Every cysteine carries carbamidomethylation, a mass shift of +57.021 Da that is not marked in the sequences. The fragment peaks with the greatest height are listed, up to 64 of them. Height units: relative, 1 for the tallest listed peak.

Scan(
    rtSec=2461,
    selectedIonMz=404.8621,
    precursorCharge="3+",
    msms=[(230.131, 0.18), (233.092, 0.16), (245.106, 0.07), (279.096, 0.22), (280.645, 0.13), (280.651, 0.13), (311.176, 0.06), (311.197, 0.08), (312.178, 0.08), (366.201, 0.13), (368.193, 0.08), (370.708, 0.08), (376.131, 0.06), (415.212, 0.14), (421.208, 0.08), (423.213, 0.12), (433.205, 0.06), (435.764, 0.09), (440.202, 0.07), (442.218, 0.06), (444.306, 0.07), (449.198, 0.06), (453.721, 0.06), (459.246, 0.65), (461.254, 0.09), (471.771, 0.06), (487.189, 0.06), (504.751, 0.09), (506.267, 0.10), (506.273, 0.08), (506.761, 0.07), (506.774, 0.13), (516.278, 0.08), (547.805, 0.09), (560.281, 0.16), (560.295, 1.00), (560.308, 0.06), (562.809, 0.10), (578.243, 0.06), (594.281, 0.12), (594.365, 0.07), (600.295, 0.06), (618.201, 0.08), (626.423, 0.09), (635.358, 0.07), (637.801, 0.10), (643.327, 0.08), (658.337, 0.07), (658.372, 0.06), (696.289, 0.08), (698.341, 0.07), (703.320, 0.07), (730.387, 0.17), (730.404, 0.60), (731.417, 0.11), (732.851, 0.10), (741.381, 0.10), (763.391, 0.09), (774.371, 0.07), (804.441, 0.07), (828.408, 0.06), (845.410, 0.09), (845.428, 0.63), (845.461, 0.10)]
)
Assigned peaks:
312.178,y2
459.246,y3
230.131,y3 2+
560.295,y4
280.651,y4 2+
730.404,y6
845.428,y7
423.213,y7 2+
504.751,y8 2+
442.218,y3-NH3
828.408,y7-NH3
279.096,int YD
Best match: GFYDGLTFHR
Confidence: 0.99
Molecular formula: C57H77N15O15 | Monoisotopic mass: 1211.5724 Da | Mass error: -6.5 ppm | Share of listed intensity explained: 46% | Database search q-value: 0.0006 | Protein match: peptidylprolyl isomerase (NEF87_002066, A0ABY6HTA6) | Organism: Candidatus Lokiarchaeum | Precursor neutral mass: 1211.564 Da | Order taken from the database: G1-F2, G5-L6, H9-R10

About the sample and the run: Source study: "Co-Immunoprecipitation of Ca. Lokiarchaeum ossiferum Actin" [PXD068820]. The specimen is from Candidatus Lokiarchaeum ossiferum. Experimental condition: material: formaldehyde-crosslinked cell lysate; treatment: IgG beads (control); extract: immunoprecipitation, on-bead digest. The digestion used trypsin. MS/MS acquired on timsTOF HT.